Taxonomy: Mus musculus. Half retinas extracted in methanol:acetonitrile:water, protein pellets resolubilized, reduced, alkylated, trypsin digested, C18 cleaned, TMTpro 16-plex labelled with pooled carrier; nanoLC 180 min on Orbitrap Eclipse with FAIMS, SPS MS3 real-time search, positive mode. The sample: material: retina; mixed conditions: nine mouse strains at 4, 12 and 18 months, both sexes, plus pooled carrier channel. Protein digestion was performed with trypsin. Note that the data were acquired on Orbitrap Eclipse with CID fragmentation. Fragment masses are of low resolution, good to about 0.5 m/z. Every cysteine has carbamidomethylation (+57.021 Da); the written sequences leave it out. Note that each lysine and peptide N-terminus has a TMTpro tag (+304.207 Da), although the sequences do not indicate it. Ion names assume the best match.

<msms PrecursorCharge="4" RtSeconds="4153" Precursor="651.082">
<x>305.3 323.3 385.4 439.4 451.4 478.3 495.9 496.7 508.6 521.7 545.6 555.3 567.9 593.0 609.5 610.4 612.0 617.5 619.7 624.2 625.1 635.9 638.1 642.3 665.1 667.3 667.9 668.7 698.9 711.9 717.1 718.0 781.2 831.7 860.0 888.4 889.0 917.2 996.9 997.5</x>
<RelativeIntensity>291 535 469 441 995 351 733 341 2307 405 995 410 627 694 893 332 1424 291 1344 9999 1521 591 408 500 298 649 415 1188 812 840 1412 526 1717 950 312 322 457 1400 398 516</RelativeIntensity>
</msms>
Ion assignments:
- y1 +K, 451.4
- y2 +G, 508.6
- y3 +T, 609.5
- y3++, 305.3
- y4++ +C, 385.4
- b5++, 439.4
- b6++ +L, 495.9
- b7++ +V, 545.6
- b10++ +DEV, 717.1
- b11++ +Q, 781.2
- b12++ +T, 831.7
- b13++ +G, 860.0
- b15++ +GG, 917.2
- y3 isotope, 610.4
Best match: HGCAFLVDEVQTGGGCTGK [very high, 99%]
Formula: C98[13C]14H179N27[15N]4O35S2
Calculated monoisotopic mass: 2600.2972 Da
Bond coverage: 11 of 18
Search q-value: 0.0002
Taxon: Mus musculus
Stretches of unproven order: H1-F5, D8-V10